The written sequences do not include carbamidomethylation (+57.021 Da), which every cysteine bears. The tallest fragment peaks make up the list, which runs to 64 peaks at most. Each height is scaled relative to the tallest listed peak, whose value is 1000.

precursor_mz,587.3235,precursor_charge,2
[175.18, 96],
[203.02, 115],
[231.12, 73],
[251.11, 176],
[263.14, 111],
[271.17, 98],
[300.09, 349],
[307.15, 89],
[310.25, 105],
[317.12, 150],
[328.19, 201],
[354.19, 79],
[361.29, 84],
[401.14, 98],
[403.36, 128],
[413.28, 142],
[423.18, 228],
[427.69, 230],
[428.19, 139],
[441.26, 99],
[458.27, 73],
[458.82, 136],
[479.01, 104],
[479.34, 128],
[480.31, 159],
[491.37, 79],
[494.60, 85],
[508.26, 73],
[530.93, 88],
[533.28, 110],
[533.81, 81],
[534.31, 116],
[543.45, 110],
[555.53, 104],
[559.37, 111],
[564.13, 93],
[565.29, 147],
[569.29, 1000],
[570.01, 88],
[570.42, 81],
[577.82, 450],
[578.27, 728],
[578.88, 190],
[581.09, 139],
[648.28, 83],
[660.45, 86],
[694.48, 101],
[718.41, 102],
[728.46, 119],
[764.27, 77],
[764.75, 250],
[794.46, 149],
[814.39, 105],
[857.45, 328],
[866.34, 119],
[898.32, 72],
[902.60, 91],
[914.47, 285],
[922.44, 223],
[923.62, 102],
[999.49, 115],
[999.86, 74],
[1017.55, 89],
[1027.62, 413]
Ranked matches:
1. RDEITLEGIK: 99%
Modified residues: none; Molecular formula: C50H88N14O18; Calculated monoisotopic mass: 1172.6401 Da; Bond coverage: 9 of 9; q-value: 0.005; Protein match: RNA helicase (AB1Y20_001007, A0AB34K721); Position in protein: 224-233; Organism: Prymnesium parvum
Annotated peaks: 317.12: y3, 401.14: b3, 428.19: y4-H2O, 559.37: y5, 578.27: p-H2O^2+, 660.45: y6, 728.46: b6, 857.45: b7, 902.60: y8, 914.47: b8, 1017.55: y9, 1027.62: b9

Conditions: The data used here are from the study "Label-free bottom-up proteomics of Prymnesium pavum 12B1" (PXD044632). Sampled organism(s): Prymnesium parvum. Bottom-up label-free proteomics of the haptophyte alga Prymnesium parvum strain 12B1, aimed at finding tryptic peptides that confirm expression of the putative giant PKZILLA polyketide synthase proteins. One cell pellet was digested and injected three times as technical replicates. Sample conditions: strain: 12B1; material: lyophilized cell pellet; extract: tryptic peptides (urea/SDS lysate). Enzyme: trypsin. MS/MS on Orbitrap Fusion, fragmentation by CID. Low-resolution MS/MS; allow 0.5 m/z on fragment masses.